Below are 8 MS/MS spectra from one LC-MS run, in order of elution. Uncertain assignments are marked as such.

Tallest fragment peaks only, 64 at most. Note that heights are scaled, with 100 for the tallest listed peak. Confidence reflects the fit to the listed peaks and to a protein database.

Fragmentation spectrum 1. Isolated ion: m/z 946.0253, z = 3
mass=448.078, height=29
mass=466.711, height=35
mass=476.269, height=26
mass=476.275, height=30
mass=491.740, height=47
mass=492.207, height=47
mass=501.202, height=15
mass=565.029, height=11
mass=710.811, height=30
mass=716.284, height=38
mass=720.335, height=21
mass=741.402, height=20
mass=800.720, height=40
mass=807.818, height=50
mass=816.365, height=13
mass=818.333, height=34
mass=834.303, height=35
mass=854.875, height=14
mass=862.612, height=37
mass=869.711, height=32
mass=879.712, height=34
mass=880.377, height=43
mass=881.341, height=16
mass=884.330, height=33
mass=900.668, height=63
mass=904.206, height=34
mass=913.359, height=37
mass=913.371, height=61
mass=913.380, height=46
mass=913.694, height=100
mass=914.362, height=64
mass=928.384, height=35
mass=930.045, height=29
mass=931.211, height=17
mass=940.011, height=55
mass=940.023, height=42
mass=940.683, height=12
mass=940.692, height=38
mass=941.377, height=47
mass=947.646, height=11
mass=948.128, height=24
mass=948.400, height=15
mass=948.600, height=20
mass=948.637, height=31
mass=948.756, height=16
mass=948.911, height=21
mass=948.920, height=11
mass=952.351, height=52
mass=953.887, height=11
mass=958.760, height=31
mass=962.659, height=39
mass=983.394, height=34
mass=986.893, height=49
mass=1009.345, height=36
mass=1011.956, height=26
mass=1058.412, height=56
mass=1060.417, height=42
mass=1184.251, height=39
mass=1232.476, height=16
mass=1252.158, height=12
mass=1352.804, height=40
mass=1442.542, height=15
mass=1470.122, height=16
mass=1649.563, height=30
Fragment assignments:
  913.694 p-H3PO4(3+) 13C
  952.351 b17-H3PO4(2+)
  940.023 p-H2O(3+)
  913.359 p-H3PO4(3+)
  466.711 y8(2+)
  818.333 y7-NH3
  1649.563 y14-NH3
  476.269 y4
  720.335 y6
  501.202 b4
Sequences that fit:
1. NDRDQHTDSTQSANS[Phospho]S[Phospho]PDEDTEVK (confidence 50%)
2. NDRDQHTDSTQS[Phospho]ANSS[Phospho]PDEDTEVK (confidence 15%)
3. NDRDQHTDSTQS[Phospho]ANS[Phospho]SPDEDTEVK (confidence 10%)
4. none of these (confidence 25%)

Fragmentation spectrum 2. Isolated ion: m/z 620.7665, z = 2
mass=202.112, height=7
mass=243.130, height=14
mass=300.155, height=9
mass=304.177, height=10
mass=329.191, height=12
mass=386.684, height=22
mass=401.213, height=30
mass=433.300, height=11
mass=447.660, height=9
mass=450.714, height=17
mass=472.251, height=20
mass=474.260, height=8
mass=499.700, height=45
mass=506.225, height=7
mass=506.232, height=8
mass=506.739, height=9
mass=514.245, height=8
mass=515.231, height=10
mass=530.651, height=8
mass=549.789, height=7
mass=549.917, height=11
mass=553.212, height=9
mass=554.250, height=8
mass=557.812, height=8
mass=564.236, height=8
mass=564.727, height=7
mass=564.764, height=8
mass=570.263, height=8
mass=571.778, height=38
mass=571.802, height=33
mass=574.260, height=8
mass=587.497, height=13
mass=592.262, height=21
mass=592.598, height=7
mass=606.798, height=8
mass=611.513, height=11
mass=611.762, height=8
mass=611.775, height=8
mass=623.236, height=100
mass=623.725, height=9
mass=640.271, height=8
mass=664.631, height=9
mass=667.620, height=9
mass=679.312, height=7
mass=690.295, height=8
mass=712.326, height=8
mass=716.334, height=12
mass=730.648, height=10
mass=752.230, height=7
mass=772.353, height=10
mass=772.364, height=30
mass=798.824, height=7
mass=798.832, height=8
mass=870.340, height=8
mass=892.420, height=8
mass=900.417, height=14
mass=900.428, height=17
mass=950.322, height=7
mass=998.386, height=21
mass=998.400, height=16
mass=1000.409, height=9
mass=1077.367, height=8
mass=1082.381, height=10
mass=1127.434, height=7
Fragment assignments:
  499.700 y10(2+)
  571.778 p-H3PO4(2+)
  772.364 y8-H3PO4
  401.213 y3
  386.684 y8-H3PO4(2+)
  472.251 y4
  450.714 y10-H3PO4(2+)
  998.400 y10
  900.417 y10-H3PO4
  515.231 y11-H3PO4(2+)
  300.155 b3
  611.762 p-H2O(2+)
  870.340 y8
  1127.434 y11
Sequences that fit:
1. LEGAGS[Phospho]SSAPER (confidence 55%)
2. LEGAGSSS[Phospho]APER (confidence 20%)
3. LEGAGSS[Phospho]SAPER (confidence 20%)

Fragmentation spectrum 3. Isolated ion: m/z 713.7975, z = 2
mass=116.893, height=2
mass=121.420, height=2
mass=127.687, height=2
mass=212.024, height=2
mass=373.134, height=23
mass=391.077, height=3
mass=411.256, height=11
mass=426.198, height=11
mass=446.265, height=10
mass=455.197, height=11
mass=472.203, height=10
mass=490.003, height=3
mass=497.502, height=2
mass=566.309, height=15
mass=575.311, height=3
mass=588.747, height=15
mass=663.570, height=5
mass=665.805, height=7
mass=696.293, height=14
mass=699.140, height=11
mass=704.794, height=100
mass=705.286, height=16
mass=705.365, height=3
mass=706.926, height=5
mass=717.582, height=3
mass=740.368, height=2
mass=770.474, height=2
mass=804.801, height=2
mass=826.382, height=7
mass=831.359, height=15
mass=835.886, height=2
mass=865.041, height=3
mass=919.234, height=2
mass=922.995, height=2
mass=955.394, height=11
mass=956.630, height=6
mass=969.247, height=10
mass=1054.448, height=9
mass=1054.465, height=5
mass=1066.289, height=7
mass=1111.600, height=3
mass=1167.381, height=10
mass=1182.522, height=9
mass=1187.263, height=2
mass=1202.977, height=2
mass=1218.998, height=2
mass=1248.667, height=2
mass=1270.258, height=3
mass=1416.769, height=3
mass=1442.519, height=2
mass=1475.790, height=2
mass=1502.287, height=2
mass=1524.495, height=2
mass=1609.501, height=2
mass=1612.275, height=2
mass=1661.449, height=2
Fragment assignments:
  704.794 p-H2O(2+)
  373.134 b3
  705.286 p-NH3(2+)
  955.394 y7
  472.203 b4
  446.265 y4
  1167.381 b9
  1182.522 y9
  1054.465 y8
Sequences that fit:
1. EDQVEY[Phospho]HEGLK (confidence 99%)
Formula: C58H88N15O25P; Matched intensity: 46%

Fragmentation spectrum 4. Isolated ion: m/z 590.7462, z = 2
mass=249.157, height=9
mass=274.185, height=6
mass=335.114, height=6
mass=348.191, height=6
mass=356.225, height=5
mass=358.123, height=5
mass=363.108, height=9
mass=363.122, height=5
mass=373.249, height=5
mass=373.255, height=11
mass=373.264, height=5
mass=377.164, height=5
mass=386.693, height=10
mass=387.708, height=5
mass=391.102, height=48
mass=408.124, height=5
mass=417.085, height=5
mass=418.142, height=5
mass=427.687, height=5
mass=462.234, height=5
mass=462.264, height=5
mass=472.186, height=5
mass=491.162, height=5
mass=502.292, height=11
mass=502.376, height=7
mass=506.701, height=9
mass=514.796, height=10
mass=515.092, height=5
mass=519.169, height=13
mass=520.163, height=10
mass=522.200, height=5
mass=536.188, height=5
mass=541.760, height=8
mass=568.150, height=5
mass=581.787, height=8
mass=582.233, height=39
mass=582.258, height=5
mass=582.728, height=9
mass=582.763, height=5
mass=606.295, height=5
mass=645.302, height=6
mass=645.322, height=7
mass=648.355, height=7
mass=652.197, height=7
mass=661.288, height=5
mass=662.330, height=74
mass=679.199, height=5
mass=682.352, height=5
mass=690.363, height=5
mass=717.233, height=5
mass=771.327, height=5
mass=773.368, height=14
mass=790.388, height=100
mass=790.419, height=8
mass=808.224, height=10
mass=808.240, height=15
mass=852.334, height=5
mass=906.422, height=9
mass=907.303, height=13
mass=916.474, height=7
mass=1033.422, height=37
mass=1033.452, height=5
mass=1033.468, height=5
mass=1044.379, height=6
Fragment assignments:
  790.388 y6
  662.330 y5
  391.102 b2
  582.233 p-NH3(2+)
  1033.422 y7
  808.240 b5
  773.368 y6-NH3
  907.303 b6
  519.169 b3
  373.255 y3
  502.292 y4
  386.693 y6-H2O(2+)
  363.108 a2
  541.760 p-H3PO4(2+)
  645.302 y5-NH3
  274.185 y2
  356.225 y3-NH3
  491.162 a3
  679.199 b4
  418.142 internal QC[Carbamidomethyl]E
Sequences that fit:
1. FY[Phospho]QC[Carbamidomethyl]EVVR (confidence 99%)
Formula: C49H74N13O17PS; Matched intensity: 62%

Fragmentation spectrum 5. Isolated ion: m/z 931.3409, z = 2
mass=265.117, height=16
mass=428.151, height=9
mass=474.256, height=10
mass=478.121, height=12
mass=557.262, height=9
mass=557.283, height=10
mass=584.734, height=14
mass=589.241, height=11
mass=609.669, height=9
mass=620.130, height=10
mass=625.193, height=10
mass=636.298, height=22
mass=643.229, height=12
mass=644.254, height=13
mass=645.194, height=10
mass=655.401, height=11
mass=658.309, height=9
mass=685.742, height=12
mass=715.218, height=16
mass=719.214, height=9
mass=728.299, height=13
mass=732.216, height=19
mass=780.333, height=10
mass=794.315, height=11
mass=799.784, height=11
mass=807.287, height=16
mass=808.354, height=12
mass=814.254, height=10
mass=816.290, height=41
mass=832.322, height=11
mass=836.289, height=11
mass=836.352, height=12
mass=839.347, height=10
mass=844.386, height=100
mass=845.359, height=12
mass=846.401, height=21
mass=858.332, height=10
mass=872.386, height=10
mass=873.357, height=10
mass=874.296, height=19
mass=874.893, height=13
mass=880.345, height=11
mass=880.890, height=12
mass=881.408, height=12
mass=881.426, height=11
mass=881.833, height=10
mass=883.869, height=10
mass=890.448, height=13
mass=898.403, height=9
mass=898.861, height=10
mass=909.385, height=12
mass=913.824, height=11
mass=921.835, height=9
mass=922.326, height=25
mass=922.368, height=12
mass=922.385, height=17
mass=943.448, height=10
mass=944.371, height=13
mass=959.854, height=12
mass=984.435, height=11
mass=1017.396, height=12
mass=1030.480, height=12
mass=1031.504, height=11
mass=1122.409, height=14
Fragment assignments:
  816.290 y13(2+)
  922.326 p-H2O(2+)
  636.298 y6
  807.287 y13-H2O(2+)
  1122.409 y9
Sequences that fit:
1. TEFDSC[Carbamidomethyl]DQY[Phospho]SMAAEK (confidence 45%)
2. TEFDSC[Carbamidomethyl]DQYS[Phospho]MAAEK (confidence 5%)
3. TEFDS[Phospho]C[Carbamidomethyl]DQYSMAAEK (confidence 5%)
4. none of these (confidence 45%)

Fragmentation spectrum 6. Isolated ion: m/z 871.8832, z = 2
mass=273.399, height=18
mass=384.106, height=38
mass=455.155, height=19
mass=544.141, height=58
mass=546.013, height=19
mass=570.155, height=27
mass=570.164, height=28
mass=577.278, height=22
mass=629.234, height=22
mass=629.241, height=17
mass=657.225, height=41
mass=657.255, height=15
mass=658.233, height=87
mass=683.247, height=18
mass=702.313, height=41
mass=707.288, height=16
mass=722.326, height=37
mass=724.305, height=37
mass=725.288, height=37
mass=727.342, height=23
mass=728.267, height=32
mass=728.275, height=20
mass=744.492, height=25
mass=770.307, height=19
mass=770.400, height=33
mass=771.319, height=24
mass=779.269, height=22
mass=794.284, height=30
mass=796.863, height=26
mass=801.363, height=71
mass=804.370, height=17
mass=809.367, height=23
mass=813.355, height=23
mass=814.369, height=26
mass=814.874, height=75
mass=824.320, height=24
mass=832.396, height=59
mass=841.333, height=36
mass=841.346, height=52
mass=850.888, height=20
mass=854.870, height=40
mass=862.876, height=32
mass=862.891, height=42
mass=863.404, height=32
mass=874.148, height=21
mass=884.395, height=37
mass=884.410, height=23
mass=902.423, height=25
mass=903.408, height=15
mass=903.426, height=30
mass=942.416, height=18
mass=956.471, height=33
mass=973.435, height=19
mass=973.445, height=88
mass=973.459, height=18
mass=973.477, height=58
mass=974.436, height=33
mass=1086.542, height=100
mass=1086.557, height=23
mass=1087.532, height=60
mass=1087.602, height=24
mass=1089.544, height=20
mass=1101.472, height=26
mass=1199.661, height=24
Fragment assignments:
  1086.542 y9
  973.445 y8
  801.363 y6
  544.141 b4
  841.346 b7
  657.225 b5
  862.876 p-H2O(2+)
  814.369 y13(2+)
  824.320 b7-NH3
  813.355 a7
  884.410 y7-H2O
  629.234 a5
  770.307 b6
Sequences that fit:
1. DGQY[Phospho]ILATGTY[Phospho]KPR (confidence 90%)
Formula: C71H113N19O28P2; Matched intensity: 27%

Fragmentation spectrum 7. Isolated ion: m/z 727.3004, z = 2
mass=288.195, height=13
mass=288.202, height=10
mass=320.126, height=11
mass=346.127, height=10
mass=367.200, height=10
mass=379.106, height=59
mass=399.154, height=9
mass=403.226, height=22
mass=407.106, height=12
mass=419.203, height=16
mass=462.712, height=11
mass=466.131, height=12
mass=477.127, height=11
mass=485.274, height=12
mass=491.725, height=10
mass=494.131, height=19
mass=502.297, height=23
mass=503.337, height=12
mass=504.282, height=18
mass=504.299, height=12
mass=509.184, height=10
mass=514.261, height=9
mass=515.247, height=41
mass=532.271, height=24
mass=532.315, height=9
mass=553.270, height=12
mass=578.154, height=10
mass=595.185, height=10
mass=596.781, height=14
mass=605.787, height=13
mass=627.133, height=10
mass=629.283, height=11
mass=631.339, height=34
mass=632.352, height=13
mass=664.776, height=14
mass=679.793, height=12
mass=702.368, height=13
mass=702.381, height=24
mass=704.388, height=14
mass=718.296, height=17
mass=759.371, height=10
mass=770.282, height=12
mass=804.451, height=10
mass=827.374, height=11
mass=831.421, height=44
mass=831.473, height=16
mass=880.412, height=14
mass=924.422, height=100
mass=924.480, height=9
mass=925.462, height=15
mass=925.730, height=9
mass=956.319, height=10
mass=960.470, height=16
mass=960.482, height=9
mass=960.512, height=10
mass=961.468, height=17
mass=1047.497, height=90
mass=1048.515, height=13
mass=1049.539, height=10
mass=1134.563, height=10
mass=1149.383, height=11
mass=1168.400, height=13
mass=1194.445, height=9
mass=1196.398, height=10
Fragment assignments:
  1047.497 y9
  379.106 a2
  831.421 y7
  515.247 y9-H2O(2+)
  631.339 y5
  702.381 y6
  502.297 y4
  403.226 y3
  494.131 b3
  961.468 y8 13C
  718.296 p-H2O(2+)
  960.470 y8
  407.106 b2
  466.131 a3
  485.274 y4-NH3
  288.202 y2
  346.127 internal SEE
Sequences that fit:
1. YY[Phospho]SEEAEVDLR (confidence 95%)
2. Y[Phospho]YSEEAEVDLR (confidence 5%)
Formula: C60H89N14O26P; Matched intensity: 42%

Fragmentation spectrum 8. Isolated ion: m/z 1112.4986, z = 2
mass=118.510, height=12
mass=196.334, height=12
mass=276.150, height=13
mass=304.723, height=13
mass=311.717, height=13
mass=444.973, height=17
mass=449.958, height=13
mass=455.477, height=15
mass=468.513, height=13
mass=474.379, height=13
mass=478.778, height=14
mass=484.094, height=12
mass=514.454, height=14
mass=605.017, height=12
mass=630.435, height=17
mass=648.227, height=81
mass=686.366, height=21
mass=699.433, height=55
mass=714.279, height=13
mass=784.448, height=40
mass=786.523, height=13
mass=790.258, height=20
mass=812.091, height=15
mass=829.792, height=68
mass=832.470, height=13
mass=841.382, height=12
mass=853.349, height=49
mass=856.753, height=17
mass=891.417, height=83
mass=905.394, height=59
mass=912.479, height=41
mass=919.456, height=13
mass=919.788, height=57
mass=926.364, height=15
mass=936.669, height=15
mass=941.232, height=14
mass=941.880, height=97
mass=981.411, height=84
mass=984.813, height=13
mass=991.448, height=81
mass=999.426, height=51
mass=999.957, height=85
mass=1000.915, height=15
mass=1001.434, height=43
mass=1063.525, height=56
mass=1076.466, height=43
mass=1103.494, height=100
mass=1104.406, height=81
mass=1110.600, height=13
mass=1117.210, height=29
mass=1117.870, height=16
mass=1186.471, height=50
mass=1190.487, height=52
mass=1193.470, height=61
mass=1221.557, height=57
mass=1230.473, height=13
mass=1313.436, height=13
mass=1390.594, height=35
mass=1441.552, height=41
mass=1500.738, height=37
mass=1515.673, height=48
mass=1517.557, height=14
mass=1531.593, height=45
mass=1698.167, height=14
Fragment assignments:
  1103.494 p-H2O(2+)
  941.880 y17-H2O(2+)
  981.411 y9
  1063.525 p-H3PO4(2+)
  999.426 y18(2+)
  853.349 y7
  1515.673 b15
  912.479 b8
  1441.552 y13
Sequences that fit:
1. LLPSVWSESEDGAGSPPPY[Phospho]R (confidence 90%)
Formula: C96H143N24O35P; Matched intensity: 26%

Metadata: Sample: Homo sapiens. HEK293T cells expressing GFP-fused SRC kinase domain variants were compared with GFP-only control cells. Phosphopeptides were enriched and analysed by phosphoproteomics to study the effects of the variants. Sample details: strain: HEK293T; material: cell lysate; extract: TiO2 phosphopeptide enrichment. Peptides were produced with trypsin as the protease.